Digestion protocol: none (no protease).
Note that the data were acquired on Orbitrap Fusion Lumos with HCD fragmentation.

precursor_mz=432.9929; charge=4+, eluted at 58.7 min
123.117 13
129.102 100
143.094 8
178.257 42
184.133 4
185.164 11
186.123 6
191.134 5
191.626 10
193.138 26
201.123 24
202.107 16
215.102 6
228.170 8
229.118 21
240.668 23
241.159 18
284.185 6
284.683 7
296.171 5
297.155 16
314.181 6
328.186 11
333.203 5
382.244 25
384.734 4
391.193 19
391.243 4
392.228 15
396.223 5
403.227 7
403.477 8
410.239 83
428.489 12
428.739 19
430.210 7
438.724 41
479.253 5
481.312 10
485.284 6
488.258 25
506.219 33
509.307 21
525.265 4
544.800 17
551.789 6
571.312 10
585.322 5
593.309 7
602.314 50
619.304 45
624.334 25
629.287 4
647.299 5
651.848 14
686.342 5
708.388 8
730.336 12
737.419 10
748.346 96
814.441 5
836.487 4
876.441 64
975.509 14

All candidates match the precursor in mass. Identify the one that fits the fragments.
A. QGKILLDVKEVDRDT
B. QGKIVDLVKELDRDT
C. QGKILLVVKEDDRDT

Select B (QGKIVDLVKELDRDT).

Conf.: very high
Annotation:
int(GK)	186.123
int(DL-CO)	201.123
int(VD)	215.102
int(VK)	228.170
int(DL)	229.118
b3-H2O	296.171
b3-NH3	297.155
b3	314.181
int(IVD)	328.186
y3	391.193
b4-NH3	410.239
precursor-H2O^4	428.489
precursor-NH3^4	428.739
y7-NH3^2	430.210
y7^2	438.724
y8-H2O^2	479.253
y8^2	488.258
y4	506.219
b5-NH3	509.307
y9^2	544.800
y10-H2O^2	593.309
y10^2	602.314
y5	619.304
b6-NH3	624.334
y11^2	651.848
y12^2	708.388
y6-H2O	730.336
b7-NH3	737.419
y6	748.346
b8-NH3	836.487
y7	876.441
y8	975.509